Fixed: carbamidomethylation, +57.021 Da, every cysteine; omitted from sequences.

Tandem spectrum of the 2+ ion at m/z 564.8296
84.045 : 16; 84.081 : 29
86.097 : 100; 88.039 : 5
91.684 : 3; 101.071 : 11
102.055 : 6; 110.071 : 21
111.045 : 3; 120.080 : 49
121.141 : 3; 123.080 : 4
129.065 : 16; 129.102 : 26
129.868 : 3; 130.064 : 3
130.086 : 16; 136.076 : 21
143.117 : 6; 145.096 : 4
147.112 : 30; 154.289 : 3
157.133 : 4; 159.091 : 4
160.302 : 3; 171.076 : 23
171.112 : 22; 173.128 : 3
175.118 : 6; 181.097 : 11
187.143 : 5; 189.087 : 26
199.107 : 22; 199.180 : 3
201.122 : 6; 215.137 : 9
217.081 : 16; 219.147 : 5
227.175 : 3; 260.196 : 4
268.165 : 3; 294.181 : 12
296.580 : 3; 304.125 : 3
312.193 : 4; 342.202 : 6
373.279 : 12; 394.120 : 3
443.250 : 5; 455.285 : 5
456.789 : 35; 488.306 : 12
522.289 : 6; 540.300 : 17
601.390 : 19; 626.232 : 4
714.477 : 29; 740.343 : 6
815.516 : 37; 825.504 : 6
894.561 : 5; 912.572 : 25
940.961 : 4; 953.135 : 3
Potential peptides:
1. TDPTIIDLLK (99%)
Modified residues: none
Formula: C51H89N11O17
Calculated monoisotopic mass: 1127.6438 Da
Precursor mass error: +0.8 ppm
Intensity explained: 67%
Bond coverage: 8 of 9
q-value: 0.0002
Protein: Uncharacterized protein (MEDL_52574, A0A8S3UDL9)
Location: 74-83
Species: Mytilus edulis
Order not fixed by the main ion series: T1-D2
Interpreted peaks:
mz,ion
84.081,K-NH3 immonium
86.097,L/I immonium
88.039,D immonium
129.102,y1-H2O+
130.086,y1-NH3+
147.112,y1+
171.112,internal PT-CO
181.097,internal PT-H2O
187.143,internal TI-CO
189.087,a2+
199.107,internal PT
199.180,internal II-CO
215.137,internal TI
217.081,b2+
227.175,internal II
260.196,y2+
294.181,internal PTI-H2O
312.193,internal PTI
342.202,internal IID
373.279,y3+
443.250,internal TIID
455.285,internal IIDL
456.789,y8++
488.306,y4+
540.300,internal PTIID
601.390,y5+
714.477,y6+
815.516,y7+
894.561,y8-H2O+
912.572,y8+

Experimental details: This sample is of Mytilus edulis origin. Recorded for this sample: material: digestive gland mitochondria; extract: phosphoprotein enrichment; treatment: normoxic control. Proteins were digested with trypsin. MS/MS acquired on Q Exactive.